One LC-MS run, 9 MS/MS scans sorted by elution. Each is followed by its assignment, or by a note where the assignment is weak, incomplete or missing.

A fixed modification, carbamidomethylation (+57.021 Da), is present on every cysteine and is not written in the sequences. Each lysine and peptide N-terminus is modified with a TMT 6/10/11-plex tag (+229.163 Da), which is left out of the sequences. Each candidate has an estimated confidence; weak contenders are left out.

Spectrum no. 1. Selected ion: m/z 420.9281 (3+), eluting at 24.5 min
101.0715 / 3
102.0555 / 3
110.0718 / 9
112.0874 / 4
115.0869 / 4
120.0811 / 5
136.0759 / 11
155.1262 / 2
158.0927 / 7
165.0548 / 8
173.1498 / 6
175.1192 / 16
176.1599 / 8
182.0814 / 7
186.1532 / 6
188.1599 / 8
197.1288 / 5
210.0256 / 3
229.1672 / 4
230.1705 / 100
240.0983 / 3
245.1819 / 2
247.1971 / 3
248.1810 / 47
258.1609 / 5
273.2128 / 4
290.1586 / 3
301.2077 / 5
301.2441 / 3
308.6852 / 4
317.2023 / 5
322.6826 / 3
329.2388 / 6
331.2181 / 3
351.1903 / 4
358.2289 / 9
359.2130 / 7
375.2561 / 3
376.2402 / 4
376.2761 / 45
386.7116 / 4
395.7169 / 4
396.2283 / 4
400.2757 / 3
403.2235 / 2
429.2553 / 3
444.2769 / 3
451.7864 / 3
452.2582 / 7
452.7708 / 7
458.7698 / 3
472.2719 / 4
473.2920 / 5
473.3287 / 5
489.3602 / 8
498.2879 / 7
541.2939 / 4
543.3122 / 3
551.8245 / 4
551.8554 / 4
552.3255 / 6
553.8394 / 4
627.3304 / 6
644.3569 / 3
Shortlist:
- AAGSQGAIK, 55%
Observed mass: 1259.762 Da
Matched peaks:
- y_1+, 376.2761
- y_2+, 489.3602
- y_2++, 245.1819
- b_1+, 301.2077
- b_5+, 644.3569
- y_8-NH3++, 472.2719
- b_4-H2O+, 498.2879
- b_5-NH3+, 627.3304
- a_1+, 273.2128
- imm Q, 101.0715
- whole tag, 230.1705

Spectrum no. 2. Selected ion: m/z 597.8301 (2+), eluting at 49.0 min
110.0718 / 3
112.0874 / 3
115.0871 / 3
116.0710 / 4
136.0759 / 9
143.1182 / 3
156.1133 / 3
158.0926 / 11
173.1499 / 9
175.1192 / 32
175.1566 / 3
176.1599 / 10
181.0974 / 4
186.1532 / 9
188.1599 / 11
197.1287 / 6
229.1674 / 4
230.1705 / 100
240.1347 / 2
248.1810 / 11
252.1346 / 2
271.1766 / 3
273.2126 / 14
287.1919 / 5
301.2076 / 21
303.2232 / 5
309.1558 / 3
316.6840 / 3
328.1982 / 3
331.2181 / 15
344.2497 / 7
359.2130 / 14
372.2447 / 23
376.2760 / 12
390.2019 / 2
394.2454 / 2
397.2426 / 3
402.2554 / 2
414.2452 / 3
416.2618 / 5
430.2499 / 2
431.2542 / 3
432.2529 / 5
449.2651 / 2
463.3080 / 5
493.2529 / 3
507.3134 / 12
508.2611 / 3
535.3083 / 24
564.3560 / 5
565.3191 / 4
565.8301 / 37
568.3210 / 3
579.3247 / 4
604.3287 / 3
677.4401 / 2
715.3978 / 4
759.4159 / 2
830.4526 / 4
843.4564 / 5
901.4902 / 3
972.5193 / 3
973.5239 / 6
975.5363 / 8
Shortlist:
- AAYPM(ox)AGLR, 65%
Observed mass: 1193.646 Da
Matched peaks:
- y_1+, 175.1192
- y_4+, 416.2618
- b_1+, 301.2076
- b_2+, 372.2447
- b_3+, 535.3083
- y_1-NH3+, 158.0926
- y_2-NH3+, 271.1766
- y_3-NH3+, 328.1982
- y_7-CH4SO+, 759.4159
- y_8-CH4SO+, 830.4526
- b_5-CH4SO+, 715.3978
- b_7-CH4SO+, 843.4564
- a_1+, 273.2126
- a_2+, 344.2497
- a_3+, 507.3134
- prec-CH4SO++, 565.8301
- imm R-NH3, 112.0874
- imm Y, 136.0759
- whole tag, 230.1705

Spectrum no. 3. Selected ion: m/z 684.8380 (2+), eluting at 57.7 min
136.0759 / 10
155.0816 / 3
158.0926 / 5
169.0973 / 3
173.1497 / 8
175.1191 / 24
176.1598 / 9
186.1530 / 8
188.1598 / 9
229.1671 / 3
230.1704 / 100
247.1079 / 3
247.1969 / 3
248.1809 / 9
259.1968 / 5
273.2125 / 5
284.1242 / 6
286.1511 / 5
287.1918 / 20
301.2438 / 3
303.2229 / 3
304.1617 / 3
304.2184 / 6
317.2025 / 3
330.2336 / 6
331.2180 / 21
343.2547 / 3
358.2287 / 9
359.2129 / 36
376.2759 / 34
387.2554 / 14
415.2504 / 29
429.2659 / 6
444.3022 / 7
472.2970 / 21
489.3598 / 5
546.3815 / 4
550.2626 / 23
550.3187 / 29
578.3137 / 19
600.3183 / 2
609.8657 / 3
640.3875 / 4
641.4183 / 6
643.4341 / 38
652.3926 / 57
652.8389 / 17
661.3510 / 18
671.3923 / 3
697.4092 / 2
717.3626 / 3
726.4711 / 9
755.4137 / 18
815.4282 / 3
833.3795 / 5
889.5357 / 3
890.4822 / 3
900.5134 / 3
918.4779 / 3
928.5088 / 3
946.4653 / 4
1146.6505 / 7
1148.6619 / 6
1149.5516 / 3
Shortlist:
- ELPADYM(ox)ER, 95%
Modified residues: oxidation on M7
Formula: C56[13C]4H94N13[15N]O20S
Calculated monoisotopic mass: 1367.6594 Da
Backbone bonds with an ion: 7 of 8
Observed mass: 1367.661 Da
Matched peaks:
- y_1+, 175.1191
- y_2+, 304.1617
- b_1+, 359.2129
- b_2+, 472.2970
- b_4+, 640.3875
- b_5+, 755.4137
- b_6+, 918.4779
- y_1-NH3+, 158.0926
- y_2-H2O+, 286.1511
- y_4-CH4SO+, 550.2626
- y_7-CH4SO+, 833.3795
- y_8-CH4SO+, 946.4653
- a_1+, 331.2180
- a_2+, 444.3022
- a_6+, 890.4822
- prec-CH4SO++, 652.8389
- internal PAD, 284.1242
- imm Y, 136.0759
- whole tag, 230.1704

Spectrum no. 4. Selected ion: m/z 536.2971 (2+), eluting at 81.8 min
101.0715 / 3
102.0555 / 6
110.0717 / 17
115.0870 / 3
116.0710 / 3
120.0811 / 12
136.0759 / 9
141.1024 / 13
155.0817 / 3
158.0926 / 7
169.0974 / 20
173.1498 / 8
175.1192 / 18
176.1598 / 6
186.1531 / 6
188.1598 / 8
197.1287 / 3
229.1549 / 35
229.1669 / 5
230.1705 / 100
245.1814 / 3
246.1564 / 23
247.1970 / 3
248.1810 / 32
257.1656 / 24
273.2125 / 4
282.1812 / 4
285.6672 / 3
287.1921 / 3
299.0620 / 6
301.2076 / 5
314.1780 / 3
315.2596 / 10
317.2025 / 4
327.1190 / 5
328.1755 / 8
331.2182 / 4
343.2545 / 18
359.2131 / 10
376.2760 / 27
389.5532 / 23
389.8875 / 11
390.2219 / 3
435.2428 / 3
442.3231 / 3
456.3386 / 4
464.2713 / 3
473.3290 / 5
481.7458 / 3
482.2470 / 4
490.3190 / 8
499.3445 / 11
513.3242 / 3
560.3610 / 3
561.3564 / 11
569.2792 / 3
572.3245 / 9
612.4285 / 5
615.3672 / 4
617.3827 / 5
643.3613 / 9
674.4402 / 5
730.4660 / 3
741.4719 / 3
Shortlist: unknown
Observed mass: 1070.580 Da

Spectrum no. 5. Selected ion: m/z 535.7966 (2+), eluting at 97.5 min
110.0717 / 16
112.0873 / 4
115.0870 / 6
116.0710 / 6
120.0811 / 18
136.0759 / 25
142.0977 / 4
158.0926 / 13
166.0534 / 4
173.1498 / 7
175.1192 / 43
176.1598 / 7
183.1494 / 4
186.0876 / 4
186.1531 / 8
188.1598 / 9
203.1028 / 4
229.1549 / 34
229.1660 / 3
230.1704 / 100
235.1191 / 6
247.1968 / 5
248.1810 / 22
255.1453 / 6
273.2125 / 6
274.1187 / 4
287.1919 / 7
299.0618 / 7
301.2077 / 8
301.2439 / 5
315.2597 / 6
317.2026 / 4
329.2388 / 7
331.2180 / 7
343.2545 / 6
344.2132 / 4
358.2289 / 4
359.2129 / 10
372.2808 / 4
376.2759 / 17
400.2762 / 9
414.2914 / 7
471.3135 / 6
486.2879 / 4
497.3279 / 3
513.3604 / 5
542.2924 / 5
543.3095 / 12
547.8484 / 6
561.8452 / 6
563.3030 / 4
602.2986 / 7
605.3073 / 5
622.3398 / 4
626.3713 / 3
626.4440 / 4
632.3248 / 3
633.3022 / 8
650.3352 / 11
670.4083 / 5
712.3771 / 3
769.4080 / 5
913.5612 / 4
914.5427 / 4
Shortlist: unidentified
Observed mass: 1069.579 Da

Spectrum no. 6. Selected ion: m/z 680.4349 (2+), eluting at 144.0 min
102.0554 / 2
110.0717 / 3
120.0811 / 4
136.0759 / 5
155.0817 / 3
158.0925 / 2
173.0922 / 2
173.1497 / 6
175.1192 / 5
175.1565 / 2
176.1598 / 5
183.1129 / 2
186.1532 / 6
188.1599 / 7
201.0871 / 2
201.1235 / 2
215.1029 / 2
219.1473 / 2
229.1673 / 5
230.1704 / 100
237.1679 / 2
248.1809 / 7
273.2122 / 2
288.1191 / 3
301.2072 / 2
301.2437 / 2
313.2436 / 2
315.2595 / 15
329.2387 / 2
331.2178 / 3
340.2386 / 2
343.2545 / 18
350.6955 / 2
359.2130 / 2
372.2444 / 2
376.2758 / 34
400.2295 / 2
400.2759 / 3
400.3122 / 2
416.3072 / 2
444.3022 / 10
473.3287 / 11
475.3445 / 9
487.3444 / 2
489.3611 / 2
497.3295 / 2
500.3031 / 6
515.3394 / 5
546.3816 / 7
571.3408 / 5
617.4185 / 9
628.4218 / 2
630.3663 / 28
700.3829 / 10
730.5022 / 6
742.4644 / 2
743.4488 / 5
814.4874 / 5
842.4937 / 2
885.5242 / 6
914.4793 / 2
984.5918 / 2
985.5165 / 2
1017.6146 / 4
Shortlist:
- IATDALAVK, 60%
- IATDLAAVK, 20%
The order of two neighbouring residues is in doubt.
Observed mass: 1358.855 Da
Matched peaks, assuming the first:
- y_1+, 376.2758
- y_2+, 475.3445
- y_3+, 546.3816
- y_5+, 730.5022
- y_8+, 1017.6146
- b_1+, 343.2545
- b_3+, 515.3394
- b_4+, 630.3663
- b_6+, 814.4874
- b_7+, 885.5242
- b_8+, 984.5918
- y_8-H2O++, 500.3031
- b_3-H2O+, 497.3295
- a_1+, 315.2595
- a_3+, 487.3444
- internal ATD, 288.1191
- whole tag, 230.1704

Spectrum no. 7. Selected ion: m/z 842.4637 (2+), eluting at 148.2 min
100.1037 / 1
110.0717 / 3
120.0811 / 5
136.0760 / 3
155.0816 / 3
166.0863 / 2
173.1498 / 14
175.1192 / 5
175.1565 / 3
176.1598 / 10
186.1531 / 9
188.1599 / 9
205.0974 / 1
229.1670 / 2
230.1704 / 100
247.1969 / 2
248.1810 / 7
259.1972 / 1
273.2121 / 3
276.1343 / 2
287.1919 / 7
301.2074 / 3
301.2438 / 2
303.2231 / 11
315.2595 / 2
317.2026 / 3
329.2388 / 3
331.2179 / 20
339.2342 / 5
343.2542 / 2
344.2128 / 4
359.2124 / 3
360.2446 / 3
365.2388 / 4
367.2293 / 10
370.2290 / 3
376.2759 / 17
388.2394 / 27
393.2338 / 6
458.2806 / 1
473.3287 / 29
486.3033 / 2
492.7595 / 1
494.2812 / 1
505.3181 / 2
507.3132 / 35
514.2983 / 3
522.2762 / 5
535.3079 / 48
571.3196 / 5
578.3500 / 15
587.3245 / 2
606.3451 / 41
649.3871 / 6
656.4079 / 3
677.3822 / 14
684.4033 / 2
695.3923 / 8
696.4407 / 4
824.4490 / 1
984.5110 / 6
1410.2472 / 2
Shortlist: no reliable match
Observed mass: 1682.913 Da

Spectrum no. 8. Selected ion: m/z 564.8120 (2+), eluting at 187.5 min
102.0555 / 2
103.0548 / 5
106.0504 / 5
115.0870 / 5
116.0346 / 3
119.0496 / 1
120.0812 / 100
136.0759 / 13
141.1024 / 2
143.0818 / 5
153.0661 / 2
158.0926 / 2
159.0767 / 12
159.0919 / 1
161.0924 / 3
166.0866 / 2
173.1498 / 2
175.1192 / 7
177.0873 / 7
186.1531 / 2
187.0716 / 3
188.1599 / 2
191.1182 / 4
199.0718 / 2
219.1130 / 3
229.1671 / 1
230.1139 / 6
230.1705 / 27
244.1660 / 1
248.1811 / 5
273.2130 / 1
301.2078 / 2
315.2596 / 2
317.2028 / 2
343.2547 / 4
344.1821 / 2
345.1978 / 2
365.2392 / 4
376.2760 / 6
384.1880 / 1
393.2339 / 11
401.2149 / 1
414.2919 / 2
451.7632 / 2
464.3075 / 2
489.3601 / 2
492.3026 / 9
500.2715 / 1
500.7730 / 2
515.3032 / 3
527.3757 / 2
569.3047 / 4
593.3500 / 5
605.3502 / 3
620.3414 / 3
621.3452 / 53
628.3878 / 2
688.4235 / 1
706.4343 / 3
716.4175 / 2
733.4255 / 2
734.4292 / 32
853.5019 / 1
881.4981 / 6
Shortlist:
- YVELFAAS, 90%
Modified residues: only the fixed ones
Formula: C51[13C]4H82N9[15N]O15
Calculated monoisotopic mass: 1127.6066 Da
Backbone bonds with an ion: 7 of 7
Observed mass: 1127.609 Da
Matched peaks:
- y_1+, 106.0504
- y_2+, 177.0873
- b_1+, 393.2339
- b_2+, 492.3026
- b_3+, 621.3452
- b_4+, 734.4292
- b_5+, 881.4981
- y_2-H2O+, 159.0767
- y_3-H2O+, 230.1139
- b_4-H2O+, 716.4175
- a_1+, 365.2392
- a_2+, 464.3075
- a_3+, 593.3500
- a_4+, 706.4343
- a_5+, 853.5019
- internal AA-CO, 115.0870
- internal AA, 143.0818
- internal FA-CO, 191.1182
- internal FA, 219.1130
- imm E, 102.0555
- imm F, 120.0812
- imm Y, 136.0759
- whole tag, 230.1705

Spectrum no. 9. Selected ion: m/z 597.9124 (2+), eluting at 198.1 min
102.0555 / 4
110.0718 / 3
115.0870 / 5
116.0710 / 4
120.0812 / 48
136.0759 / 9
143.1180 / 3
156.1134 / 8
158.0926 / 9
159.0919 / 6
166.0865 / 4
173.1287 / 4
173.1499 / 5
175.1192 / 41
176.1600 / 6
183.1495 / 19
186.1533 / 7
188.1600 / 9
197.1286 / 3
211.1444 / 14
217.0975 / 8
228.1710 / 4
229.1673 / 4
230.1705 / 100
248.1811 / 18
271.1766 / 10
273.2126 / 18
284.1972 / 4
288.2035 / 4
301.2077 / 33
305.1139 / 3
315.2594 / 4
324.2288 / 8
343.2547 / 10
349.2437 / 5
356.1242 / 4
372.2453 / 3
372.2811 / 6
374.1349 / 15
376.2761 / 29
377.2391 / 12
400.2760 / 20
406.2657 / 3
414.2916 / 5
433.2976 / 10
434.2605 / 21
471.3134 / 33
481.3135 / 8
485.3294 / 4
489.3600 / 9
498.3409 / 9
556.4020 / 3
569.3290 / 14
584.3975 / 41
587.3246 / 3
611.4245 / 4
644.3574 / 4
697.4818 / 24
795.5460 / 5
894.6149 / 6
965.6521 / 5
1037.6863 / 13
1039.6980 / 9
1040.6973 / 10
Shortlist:
- AVALLPILR, 95%
Modified residues: only the fixed ones
Formula: C54[13C]4H104N13[15N]O12
Calculated monoisotopic mass: 1193.8063 Da
Backbone bonds with an ion: 7 of 8
Observed mass: 1193.810 Da
Matched peaks:
- y_1+, 175.1192
- y_2+, 288.2035
- y_4+, 498.3409
- y_5+, 611.4245
- y_7+, 795.5460
- y_8+, 894.6149
- b_1+, 301.2077
- b_2+, 400.2760
- b_3+, 471.3134
- b_4+, 584.3975
- b_5+, 697.4818
- y_1-NH3+, 158.0926
- y_2-NH3+, 271.1766
- y_4-NH3+, 481.3135
- a_1+, 273.2126
- a_2+, 372.2811
- a_4+, 556.4020
- internal VAL, 284.1972
- internal LLP, 324.2288
- whole tag, 230.1705

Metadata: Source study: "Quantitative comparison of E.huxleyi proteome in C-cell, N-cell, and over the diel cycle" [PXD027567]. Material from Emiliania huxleyi was analysed. The digestion used trypsin. Fragmentation was carried out by HCD, with Q Exactive HF as the instrument.